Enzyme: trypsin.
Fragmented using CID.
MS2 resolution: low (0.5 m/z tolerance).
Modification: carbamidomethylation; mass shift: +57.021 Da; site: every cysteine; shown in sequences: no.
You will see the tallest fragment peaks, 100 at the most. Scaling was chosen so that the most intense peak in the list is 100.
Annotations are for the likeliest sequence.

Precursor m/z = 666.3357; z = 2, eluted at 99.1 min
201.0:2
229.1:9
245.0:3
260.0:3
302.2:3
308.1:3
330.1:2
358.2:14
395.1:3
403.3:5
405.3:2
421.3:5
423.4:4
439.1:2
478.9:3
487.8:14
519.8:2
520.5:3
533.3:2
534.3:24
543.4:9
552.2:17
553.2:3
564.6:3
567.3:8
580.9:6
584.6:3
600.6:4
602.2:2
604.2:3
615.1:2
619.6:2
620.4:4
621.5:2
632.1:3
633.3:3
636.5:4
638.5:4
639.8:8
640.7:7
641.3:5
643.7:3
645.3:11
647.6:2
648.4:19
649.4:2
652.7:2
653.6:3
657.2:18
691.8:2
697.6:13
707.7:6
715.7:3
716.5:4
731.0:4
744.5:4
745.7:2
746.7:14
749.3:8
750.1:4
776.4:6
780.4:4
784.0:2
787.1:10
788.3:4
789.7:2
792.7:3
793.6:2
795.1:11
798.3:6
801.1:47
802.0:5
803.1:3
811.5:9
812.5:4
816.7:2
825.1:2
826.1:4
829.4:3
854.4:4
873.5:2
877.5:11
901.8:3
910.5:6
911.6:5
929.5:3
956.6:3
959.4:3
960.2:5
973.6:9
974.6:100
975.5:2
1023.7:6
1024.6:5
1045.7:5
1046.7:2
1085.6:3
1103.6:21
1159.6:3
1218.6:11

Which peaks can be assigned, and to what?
{"y2": 302.2, "y3": 403.3, "y4": 534.3, "y6": 776.4, "y7": 877.5, "y8": 974.6, "y8 2+": 487.8, "y9": 1103.6, "y9 2+": 552.2, "y10": 1218.6, "b2": 229.1, "b3": 358.2, "b7": 798.3, "b8": 929.5, "y5-H2O": 645.3, "y8-H2O": 956.6, "y9-H2O": 1085.6, "y9-H2O 2+": 543.4, "b7-H2O": 780.4, "b10-H2O": 1159.6, "a3": 330.1, "p-H2O 2+": 657.2, "y8 isotope": 975.5}

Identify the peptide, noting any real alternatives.
#1 IDEPTLEMTFK[Label:13C(6)15N(2)]	99%